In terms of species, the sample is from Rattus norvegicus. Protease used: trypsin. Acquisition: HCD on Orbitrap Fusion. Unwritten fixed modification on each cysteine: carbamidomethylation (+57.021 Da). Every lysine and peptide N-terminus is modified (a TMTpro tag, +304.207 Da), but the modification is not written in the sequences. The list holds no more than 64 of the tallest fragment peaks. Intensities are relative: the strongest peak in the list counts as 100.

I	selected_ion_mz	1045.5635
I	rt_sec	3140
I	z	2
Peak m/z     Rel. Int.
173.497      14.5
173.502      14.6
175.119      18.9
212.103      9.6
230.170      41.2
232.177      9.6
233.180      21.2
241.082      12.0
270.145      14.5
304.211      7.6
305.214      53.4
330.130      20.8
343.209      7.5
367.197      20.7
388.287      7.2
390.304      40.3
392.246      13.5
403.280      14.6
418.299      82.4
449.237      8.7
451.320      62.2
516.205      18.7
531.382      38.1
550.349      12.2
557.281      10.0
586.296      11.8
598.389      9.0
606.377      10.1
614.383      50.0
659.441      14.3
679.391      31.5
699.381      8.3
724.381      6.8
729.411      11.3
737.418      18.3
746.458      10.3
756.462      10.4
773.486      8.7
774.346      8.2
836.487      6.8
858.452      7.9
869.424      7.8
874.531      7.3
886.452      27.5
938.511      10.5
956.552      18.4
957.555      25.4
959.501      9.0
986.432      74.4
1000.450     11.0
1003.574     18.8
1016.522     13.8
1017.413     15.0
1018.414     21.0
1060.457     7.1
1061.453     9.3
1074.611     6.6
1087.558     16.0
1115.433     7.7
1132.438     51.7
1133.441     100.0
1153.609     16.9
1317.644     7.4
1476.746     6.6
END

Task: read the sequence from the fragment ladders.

Precursor neutral mass is 2089.112 Da (m/z 1045.5635, charge state 2+).

y series, C-terminal residue first, counted from water plus a proton (19.018):
y1 451.320: +432.302 = K(+304.21)
y2 614.383: +163.063 = Y
y3 729.411: +115.028 = D
y4 858.452: +129.041 = E
y5 959.501: +101.049 = T
y6 1016.522: +57.021 = G
y7 1087.558: +71.036 = A
y9 1317.644: +230.086 = a gap that fits E + T (order open)
Subtract the last y ion from the whole peptide (MH+): 772.48 = a stretch of undetermined residues

Reading the b ions from the N-terminus, with a proton (1.007) as the start:
b1 418.299: +417.292 = L/I with the terminal +304.21
b2 531.382: +113.083 = L/I
b3 659.441: +128.059 = Q
b4 773.486: +114.045 = N
b5 874.531: +101.045 = T
b6 1003.574: +129.043 = E
b7 1074.611: +71.037 = A
b? 1476.746: +402.135 = a stretch of undetermined residues
What remains between the final b ion and the whole peptide (MH+, less water)? 595.36 = a gap that fits K(+304.21) + Y (order open)

Matched peptide: IIQNTEAGTEDYK. Calculated mass: 2089.119 Da. Caveat: nothing in these steps tells L from I.

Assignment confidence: 99%
Fragment matches: y1 at 451.320, y2 at 614.383, y3 at 729.411, y4 at 858.452, y5 at 959.501, y6 at 1016.522, y7 at 1087.558, y9 at 1317.644, b1 at 418.299, b2 at 531.382, b3 at 659.441, b4 at 773.486, b5 at 874.531, b6 at 1003.574, b7 at 1074.611, b11 at 1476.746, b4-NH3 at 756.462, a1 at 390.304, whole tag at 305.214